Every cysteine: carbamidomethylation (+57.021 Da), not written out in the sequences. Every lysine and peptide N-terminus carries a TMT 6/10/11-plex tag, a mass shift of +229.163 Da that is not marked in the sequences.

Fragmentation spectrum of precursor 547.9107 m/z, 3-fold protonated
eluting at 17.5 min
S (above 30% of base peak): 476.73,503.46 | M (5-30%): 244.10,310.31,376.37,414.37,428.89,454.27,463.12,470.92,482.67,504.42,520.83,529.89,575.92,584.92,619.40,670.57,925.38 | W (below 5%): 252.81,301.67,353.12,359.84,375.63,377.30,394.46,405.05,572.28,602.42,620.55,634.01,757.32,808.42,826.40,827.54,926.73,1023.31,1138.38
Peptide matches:
* S[Phospho]GSESS[Phospho]VDQK - 0.40
* SGS[Phospho]ESS[Phospho]VDQK - 0.25
* S[Phospho]GSES[Phospho]SVDQK - 0.15
* SGS[Phospho]ES[Phospho]SVDQK - 0.10
Same sequence; the site is what is uncertain.
Neutral mass: 1640.710 Da
Ions assigned (top candidate):
376.37  y1 +K
504.42  y2 +Q
252.81  y2++
619.40  y3 +D
310.31  y3++
359.84  y4++ +V
454.27  b2 +S[Phospho]G
757.32  b5 +SES
1138.38  b8 +S[Phospho]VD
634.01  b9++ +Q
572.28  b4-H3PO4
826.40  b6-H3PO4
925.38  b7-H3PO4
503.46  b7-H2O++
520.83  b8-H3PO4++
584.92  b9-H3PO4++
463.12  b6++ or b7-H3PO4++
377.30  y1 13C
620.55  y3 13C
827.54  b6-H3PO4 13C

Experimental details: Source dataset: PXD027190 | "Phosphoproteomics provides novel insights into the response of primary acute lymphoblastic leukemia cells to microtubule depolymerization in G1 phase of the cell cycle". Material from Homo sapiens was analysed. Conditions of this sample: strain: ALL-5 primary acute lymphoblastic leukemia cells; material: cells (G1 phase, elutriated); health: acute lymphoblastic leukemia; medium: Iscove's Modified Dulbecco's Medium with supplements; extract: phosphopeptide enriched (TiO2 and Fe-NTA). Digest: trypsin. The experiment used Orbitrap Fusion Lumos as its mass spectrometer. Fragment masses are of low resolution, good to about 0.5 m/z.